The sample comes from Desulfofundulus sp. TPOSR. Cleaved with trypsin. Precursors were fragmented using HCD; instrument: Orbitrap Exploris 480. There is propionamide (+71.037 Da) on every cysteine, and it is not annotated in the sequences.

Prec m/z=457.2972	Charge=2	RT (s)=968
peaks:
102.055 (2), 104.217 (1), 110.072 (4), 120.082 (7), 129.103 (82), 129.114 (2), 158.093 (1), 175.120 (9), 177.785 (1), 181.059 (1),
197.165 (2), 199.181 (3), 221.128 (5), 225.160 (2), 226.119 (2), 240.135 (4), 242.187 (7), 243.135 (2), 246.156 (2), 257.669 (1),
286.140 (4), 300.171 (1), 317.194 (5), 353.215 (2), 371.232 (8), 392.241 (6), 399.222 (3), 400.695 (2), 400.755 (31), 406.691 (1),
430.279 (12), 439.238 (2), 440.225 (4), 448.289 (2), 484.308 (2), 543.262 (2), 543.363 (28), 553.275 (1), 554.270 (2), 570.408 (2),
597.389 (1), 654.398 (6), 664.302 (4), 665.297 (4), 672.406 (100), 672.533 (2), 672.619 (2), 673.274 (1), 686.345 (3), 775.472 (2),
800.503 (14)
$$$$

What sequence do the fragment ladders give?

Precursor record: m/z 457.2972 | charge 2+ | neutral mass 912.580 Da.

y series from the C-terminal end, starting value H2O + H+ (19.018):
y1 175.120: +156.102 = R
y2 246.156: +71.036 = A
y3 317.194: +71.038 = A
y4 430.279: +113.085 = L/I
y5 543.363: +113.084 = L/I
y6 672.406: +129.043 = E
y7 800.503: +128.097 = K
From the final y ion to the full peptide (MH+): 113.08 = L/I

For the b series, read from the N-terminus and start from a proton (1.007):
b2 242.187: +241.180 = a gap (could be K + L/I, in either order)
b3 371.232: +129.045 = E

Answer: the peptide is IKELLAAR, with calculated mass 912.576 Da. The ladders do not distinguish L from I.

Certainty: 0.95
Labelled peaks: 102.055: imm(E); 129.114: imm(R); 158.093: y1-NH3; 175.120: y1; 225.160: b2-NH3; 242.187: b2; 243.135: int EL; 246.156: y2; 300.171: y3-NH3; 317.194: y3; 353.215: b3-H2O; 371.232: b3; 392.241: y7-NH3(2+); 400.755: y7(2+); 430.279: y4; 448.289: prec-H2O(2+); 543.363: y5; 654.398: y6-H2O; 672.406: y6; 800.503: y7